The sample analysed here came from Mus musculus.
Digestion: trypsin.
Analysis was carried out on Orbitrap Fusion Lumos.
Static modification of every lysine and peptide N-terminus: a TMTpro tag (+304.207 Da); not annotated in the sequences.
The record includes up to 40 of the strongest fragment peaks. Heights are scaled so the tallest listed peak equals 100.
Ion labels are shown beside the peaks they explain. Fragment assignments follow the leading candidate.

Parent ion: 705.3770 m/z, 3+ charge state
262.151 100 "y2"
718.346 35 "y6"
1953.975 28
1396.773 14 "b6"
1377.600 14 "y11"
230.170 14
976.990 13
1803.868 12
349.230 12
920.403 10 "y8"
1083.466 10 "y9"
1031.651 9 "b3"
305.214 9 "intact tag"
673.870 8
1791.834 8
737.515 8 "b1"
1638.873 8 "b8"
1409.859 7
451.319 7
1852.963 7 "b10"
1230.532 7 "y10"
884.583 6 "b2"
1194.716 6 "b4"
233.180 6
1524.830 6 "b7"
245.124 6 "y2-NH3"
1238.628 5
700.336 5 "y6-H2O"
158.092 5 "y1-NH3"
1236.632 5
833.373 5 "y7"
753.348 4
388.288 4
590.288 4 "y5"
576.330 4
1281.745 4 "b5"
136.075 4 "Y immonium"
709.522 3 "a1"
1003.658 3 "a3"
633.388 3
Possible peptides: {"KFFYSDQNVDSR": "confident, 99%"}
Mods: only the fixed ones
Calculated mass: 2113.1089 Da
Observed mass: 2113.109 Da